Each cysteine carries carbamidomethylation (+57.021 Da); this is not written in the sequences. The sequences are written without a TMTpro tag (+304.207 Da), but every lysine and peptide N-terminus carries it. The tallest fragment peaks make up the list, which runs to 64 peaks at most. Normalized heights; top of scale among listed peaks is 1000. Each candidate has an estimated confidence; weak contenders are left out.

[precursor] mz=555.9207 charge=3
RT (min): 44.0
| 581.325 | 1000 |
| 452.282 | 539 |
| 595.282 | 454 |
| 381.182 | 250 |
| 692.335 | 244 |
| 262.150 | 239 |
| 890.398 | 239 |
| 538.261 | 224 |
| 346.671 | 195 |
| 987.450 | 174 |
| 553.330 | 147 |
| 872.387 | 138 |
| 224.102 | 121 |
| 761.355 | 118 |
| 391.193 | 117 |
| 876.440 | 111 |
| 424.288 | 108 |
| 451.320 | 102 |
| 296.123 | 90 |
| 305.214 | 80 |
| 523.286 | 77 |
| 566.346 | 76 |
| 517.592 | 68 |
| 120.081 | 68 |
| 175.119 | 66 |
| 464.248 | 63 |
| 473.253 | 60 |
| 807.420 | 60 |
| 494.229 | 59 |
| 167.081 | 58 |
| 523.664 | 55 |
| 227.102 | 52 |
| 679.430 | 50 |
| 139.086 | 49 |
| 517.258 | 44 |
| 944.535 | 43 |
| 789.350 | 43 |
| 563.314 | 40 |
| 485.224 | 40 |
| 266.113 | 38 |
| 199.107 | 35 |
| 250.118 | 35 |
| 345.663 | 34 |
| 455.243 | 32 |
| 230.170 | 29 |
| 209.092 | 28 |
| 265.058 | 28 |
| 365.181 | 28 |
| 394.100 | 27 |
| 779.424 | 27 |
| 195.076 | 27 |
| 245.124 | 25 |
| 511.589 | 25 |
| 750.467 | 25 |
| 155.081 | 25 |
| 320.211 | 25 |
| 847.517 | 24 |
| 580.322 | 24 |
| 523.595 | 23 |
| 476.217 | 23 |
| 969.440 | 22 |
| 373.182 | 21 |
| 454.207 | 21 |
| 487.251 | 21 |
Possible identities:
#1 FEPES[Phospho]PGFESR (99%)
Mods: phosphorylation on S5
Theoretical neutral mass: 1664.7408 Da
Precursor mass error: -0.3 ppm
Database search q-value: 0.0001
Protein match: Zinc finger protein 768 (ZNF768, Q9H5H4)
Measured neutral mass: 1664.740 Da
Matched peaks:
| 581.325 | 1000 | (b2)
| 452.282 | 539 | (b1)
| 595.282 | 454 | (y5)
| 381.182 | 250 | (y7-H3PO4++)
| 692.335 | 244 | (y6)
| 262.150 | 239 | (y2)
| 890.398 | 239 | (y8-H3PO4)
| 538.261 | 224 | (y4)
| 346.671 | 195 | (y6++)
| 987.450 | 174 | (y9-H3PO4)
| 553.330 | 147 | (a2)
| 872.387 | 138 | (n/a)
| 224.102 | 121 | (n/a)
| 761.355 | 118 | (y7-H3PO4)
| 391.193 | 117 | (y3)
| 876.440 | 111 | (b5-H3PO4)
| 424.288 | 108 | (a1)
| 451.320 | 102 | (n/a)
| 296.123 | 90 | (n/a)
| 305.214 | 80 | (cleaved tag)
| 523.286 | 77 | (n/a)
| 566.346 | 76 | (n/a)
| 517.592 | 68 | (n/a)
| 120.081 | 68 | (F immonium)
| 175.119 | 66 | (y1)
| 464.248 | 63 | (n/a)
| 473.253 | 60 | (n/a)
| 807.420 | 60 | (b4)
| 494.229 | 59 | (y9-H3PO4++)
| 167.081 | 58 | (n/a)
| 523.664 | 55 | (n/a)
| 227.102 | 52 | (EP internal)
| 679.430 | 50 | (n/a)
| 139.086 | 49 | (n/a)
| 517.258 | 44 | (n/a)
| 944.535 | 43 | (n/a)
| 789.350 | 43 | (n/a)
| 563.314 | 40 | (b2-H2O)
| 485.224 | 40 | (n/a)
| 266.113 | 38 | (n/a)
| 199.107 | 35 | (EP-CO internal)
| 250.118 | 35 | (n/a)
| 345.663 | 34 | (n/a)
| 455.243 | 32 | (n/a)
| 230.170 | 29 | (n/a)
| 209.092 | 28 | (EP-H2O internal)
| 265.058 | 28 | (S[Phospho]P internal)
| 365.181 | 28 | (n/a)
| 394.100 | 27 | (PES[Phospho] internal)
| 779.424 | 27 | (a4)
| 195.076 | 27 | (n/a)
| 245.124 | 25 | (y2-NH3)
| 511.589 | 25 | (n/a)
| 750.467 | 25 | (n/a)
| 155.081 | 25 | (PG internal)
| 320.211 | 25 | (n/a)
| 847.517 | 24 | (n/a)
| 580.322 | 24 | (n/a)
| 523.595 | 23 | (n/a)
| 476.217 | 23 | (n/a)
| 969.440 | 22 | (n/a)
| 373.182 | 21 | (y3-H2O)
| 454.207 | 21 | (n/a)
| 487.251 | 21 | (n/a)

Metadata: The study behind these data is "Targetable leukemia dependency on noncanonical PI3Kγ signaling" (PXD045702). The sample material stems from Homo sapiens. Sample conditions: extract: phosphopeptide enrichment (Fe-NTA). Proteolytic enzyme: trypsin. Fragmentation by HCD; spectra measured on Orbitrap Fusion Lumos.